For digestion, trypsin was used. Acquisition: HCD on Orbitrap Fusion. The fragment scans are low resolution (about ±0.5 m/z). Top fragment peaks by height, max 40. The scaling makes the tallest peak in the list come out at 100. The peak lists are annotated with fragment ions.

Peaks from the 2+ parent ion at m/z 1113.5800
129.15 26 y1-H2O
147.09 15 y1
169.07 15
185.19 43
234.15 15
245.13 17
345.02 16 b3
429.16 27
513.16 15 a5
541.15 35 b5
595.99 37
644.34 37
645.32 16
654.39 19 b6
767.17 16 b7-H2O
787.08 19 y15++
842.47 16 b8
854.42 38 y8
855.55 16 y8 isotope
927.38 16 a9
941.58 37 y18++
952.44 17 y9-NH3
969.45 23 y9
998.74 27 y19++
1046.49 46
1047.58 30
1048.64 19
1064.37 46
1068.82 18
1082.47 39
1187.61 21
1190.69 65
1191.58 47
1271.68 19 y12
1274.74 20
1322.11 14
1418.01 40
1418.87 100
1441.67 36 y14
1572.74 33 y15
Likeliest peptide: TENPVIMGLSSQN[Deamidated]GQLRGPVK - probable, 90% or TENPVIMGLSSQNGQ[Deamidated]LRGPVK - outside chance, 5%
Formula: C94H160N28O32S; Intensity explained: 38%; Cleavages seen: 10 of 20; Source protein: Probable ATP-dependent RNA helicase DDX6 (Ddx6, P54823); Species: Mus musculus; Observed mass: 2225.145 Da; Order not shown by the fragments: T1-E2, P4-V5, S10-Q12, G14-V20